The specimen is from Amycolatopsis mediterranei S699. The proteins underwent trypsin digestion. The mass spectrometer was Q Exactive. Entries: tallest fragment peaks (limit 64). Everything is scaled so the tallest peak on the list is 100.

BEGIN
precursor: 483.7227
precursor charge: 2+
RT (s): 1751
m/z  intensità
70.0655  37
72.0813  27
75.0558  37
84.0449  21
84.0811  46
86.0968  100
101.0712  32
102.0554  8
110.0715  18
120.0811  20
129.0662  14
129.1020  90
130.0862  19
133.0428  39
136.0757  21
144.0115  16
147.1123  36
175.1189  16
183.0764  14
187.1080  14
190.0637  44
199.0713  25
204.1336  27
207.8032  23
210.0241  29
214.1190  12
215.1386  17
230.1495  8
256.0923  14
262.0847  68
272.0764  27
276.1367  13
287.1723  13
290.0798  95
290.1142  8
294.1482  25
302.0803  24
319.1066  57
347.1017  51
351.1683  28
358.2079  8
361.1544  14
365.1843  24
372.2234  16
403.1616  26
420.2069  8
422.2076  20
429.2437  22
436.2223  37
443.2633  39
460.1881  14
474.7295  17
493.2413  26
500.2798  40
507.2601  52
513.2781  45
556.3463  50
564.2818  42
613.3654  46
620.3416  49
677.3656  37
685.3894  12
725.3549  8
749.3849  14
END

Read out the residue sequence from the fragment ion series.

Taking the precursor at m/z 483.7227 with its charge of 2+, we get a neutral mass of 965.431 Da.

y ladder, read from the C-terminal end, beginning with water plus a proton (19.018):
y1 147.1123: +128.0945 = K
y2 294.1482: +147.0359 = M(+15.99)
y3 365.1843: +71.0361 = A
y4 436.2223: +71.0380 = A
y5 507.2601: +71.0378 = A
y6 620.3416: +113.0815 = L/I
y7 749.3849: +129.0433 = E
Spacing between the final y ion and MH+: 217.05 = C(+57.02) with the terminal +57.02

b-ion ladder, read starting at the N-terminus, from a single proton (1.007):
b2 347.1017: +346.0944 = perhaps C(+57.02) + W (order unknown)
b3 460.1881: +113.0864 = L/I

The match is (cam)-C(cam)ELAAAM(ox)K (calculated mass 965.431 Da). The steps do not tell L from I, so the letters chosen there are not shown by the ladders.

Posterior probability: 85%
Peaks accounted for: 86.0968 [imm. L/I]; 129.1020 [y1-18]; 319.1066 [a2]; 507.2601 [y5]; 347.1017 [b2]; 556.3463 [y6-64]; 620.3416 [y6]; 84.0811 [imm. K-17]; 190.0637 [a1]; 443.2633 [y5-64]; 133.0428 [imm. C(cam)]; 436.2223 [y4]; 147.1123 [y1]; 294.1482 [y2]; 365.1843 [y3]; 84.0449 [imm. E-18]; 130.0862 [y1-17]; 372.2234 [y4-64]; 749.3849 [y7]; 460.1881 [b3]; 361.1544 [int(AAAM(ox))]; 276.1367 [y2-18]; 214.1190 [int(AAA)]; 685.3894 [y7-64]; 290.1142 [int(AAM(ox))]; 102.0554 [imm. E]; 230.1495 [y2-64]